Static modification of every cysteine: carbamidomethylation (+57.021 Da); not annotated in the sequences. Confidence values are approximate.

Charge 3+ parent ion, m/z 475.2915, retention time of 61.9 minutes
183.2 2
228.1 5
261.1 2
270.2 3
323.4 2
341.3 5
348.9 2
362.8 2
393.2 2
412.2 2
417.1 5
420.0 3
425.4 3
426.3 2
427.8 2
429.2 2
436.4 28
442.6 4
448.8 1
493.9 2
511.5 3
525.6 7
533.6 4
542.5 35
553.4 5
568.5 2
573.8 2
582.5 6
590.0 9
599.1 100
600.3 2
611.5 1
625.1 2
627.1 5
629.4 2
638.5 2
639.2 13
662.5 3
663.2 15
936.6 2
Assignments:
261.1	y2
436.4	y7²⁺
542.5	y9²⁺
599.1	y10²⁺
663.2	y11²⁺
228.1	b2
341.3	b3
553.4	b5
582.5	b10²⁺
639.2	b11²⁺
590.0	y10-H2O²⁺
323.4	b3-H2O
Proposed peptide: VKLPDNKRLVLE
How sure: 0.99
Modified residues: none | Formula: C64H114N18O18 | Mass error: -2.2 ppm | Share of listed intensity explained: 76% | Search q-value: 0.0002 | From protein: ATP synthase subunit beta, mitochondrial (atp2, P22068) | Order not fixed by the main ion series: P4-D5, N6-V10

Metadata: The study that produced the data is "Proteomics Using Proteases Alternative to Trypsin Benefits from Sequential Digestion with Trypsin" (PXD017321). Taxon: Schizosaccharomyces pombe OY26. The sample: strain: oy26; material: whole cell lysate; extract: in-gel digest with GluC. Digestion: Glu-C. Spectra were acquired by CID fragmentation; the instrument was LTQ Orbitrap Elite. Fragment masses are of low resolution, good to about 0.5 m/z.